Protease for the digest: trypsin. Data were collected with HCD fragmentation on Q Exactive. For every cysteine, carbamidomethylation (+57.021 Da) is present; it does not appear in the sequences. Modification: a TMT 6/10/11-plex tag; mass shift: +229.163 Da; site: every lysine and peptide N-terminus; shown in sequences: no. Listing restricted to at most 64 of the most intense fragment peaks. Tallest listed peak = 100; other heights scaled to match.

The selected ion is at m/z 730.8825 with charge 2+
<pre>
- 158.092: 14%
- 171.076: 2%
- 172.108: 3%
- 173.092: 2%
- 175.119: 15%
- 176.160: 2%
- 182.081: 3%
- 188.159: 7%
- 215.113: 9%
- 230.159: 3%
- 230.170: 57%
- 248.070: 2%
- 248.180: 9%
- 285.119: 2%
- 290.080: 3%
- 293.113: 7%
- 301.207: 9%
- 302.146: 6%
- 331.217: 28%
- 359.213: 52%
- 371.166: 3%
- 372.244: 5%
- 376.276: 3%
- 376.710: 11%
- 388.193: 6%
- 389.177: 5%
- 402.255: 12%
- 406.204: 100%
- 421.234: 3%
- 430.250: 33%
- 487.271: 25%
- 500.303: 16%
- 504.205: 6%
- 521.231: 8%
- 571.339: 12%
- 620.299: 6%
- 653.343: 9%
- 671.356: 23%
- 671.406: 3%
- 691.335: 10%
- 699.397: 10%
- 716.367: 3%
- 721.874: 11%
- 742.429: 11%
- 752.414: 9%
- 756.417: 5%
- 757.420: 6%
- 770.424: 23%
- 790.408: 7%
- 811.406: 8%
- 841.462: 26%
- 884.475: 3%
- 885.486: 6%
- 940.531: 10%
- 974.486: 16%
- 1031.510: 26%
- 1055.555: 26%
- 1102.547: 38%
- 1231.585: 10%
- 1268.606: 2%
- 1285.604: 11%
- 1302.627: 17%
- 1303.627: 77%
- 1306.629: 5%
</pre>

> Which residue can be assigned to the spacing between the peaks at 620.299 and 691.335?
The match is alanine (A): gap 71.036, residue mass 71.037.

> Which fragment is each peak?
y(4) 406.20
cleaved tag 230.17
b(1) 359.21
y(12) 1102.55
b(2) 430.25
a(1) 331.22
y(11) 1031.51
b(9) 1055.56
b(7) 841.46
b(3) 487.27
b(6) 770.42
b(5) 671.36
y(10) 974.49
y(1) 175.12
y(1)-NH3 158.09
a(2) 402.26
prec-H2O++ 721.87
a(6) 742.43
b(8) 940.53
y(7) 691.34
y(2)-NH3 215.11
b(6)-H2O 752.41
b(5)-H2O 653.34
y(5) 521.23
y(8) 790.41
y(5)-NH3 504.21
y(4)-H2O 388.19
y(6) 620.30
y(3)-NH3 302.15
y(4)-NH3 389.18

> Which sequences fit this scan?
EAGPSVAVDSSGR [99%]

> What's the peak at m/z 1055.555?
Assignment for m/z 1055.555: b(9), i.e. the first 9 residues (EAGPSVAVD), charge 1+.

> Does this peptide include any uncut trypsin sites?
There are none.